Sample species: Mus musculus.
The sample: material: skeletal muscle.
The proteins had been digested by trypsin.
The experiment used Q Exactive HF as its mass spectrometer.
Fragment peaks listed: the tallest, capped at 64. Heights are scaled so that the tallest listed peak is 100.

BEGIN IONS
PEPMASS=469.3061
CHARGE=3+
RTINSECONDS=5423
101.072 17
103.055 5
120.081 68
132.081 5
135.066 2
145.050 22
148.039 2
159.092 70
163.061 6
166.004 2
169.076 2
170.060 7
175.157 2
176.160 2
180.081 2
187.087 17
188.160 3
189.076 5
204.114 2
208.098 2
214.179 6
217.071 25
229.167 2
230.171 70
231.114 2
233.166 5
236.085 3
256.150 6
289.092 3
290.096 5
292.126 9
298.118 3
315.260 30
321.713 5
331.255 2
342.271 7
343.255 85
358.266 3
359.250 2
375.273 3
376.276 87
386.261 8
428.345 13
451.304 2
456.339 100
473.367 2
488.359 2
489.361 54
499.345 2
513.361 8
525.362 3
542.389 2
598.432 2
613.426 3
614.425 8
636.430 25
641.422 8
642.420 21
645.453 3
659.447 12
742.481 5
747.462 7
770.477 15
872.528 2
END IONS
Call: (+229.16)-IIWQFIK(+229.16)
Confidence in the match: very likely
Other contenders: n/a
PTMs: a TMT 6/10/11-plex tag on the N-terminus and a TMT 6/10/11-plex tag on K7
Formula: C65[13C]8H114N12[15N]2O13
Mass error: +4.7 ppm
Intensity explained: 75%
Cleavages seen: 6 of 6
Residues the ladder does not order: none
Peak labels: {"immonium Q": 101.072, "immonium F": 120.081, "immonium W": 159.092, "whole tag": 230.171, "a1": 315.260, "b1": 343.255, "y1-H2O": 358.266, "y1-NH3": 359.250, "y1": 376.276, "a2": 428.345, "b2": 456.339, "y2": 489.361, "a3": 614.425, "y3": 636.430, "b3": 642.420, "a4": 742.481, "y4-NH3": 747.462, "b4": 770.477}